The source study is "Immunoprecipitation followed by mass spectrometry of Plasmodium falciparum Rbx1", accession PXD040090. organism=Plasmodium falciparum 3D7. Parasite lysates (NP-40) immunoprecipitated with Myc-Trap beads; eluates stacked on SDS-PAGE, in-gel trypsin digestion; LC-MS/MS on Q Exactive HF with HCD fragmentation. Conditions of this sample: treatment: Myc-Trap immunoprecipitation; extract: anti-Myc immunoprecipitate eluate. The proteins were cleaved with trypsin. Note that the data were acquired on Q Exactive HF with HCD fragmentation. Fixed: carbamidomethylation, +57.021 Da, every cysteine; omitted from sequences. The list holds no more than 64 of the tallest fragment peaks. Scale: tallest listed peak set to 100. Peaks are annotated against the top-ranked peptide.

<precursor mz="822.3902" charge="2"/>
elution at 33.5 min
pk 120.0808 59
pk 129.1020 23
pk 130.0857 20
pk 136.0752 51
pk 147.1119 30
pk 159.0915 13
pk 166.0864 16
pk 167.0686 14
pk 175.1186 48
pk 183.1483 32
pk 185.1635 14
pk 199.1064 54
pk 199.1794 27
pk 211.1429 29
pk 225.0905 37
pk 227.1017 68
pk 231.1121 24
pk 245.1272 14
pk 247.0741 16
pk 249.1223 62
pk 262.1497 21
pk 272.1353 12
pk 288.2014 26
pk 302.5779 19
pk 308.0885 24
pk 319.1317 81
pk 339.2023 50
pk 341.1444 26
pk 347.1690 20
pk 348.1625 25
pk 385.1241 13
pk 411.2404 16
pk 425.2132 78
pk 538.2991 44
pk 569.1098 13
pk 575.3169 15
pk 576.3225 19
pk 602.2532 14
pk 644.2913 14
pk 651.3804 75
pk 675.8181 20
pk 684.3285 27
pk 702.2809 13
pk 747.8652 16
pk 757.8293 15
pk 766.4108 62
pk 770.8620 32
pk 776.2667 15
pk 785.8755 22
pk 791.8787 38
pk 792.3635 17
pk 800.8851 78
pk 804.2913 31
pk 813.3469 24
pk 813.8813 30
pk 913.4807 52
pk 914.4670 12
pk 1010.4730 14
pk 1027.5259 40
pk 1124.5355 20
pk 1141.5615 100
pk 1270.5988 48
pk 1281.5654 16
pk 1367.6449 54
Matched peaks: 120.0808 is immonium F; 136.0752 is immonium Y; 175.1186 is y1; 199.1064 is internal-PE-28; 227.1017 is internal-PE; 245.1272 is y2-17; 249.1223 is a2; 262.1497 is y2; 341.1444 is internal-PEN; 425.2132 is y3; 538.2991 is y4; 602.2532 is internal-PENNF; 651.3804 is y5; 675.8181 is y11-17^2+; 684.3285 is y11^2+; 766.4108 is y6; 813.8813 is parent-17^2+; 913.4807 is y7; 1027.5259 is y8; 1124.5355 is y9-17; 1141.5615 is y9; 1270.5988 is y10; 1367.6449 is y11
Leading candidate: EFPENNFDLIYSR - 99%
PTMs: none
Formula: C75H106N18O24
Precursor error: +1.9 ppm
Explained intensity: 52%
Bond coverage: 11 of 12
Protein: Phosphoethanolamine N-methyltransferase (PMT, Q8IDQ9)
Protein positions: 115-127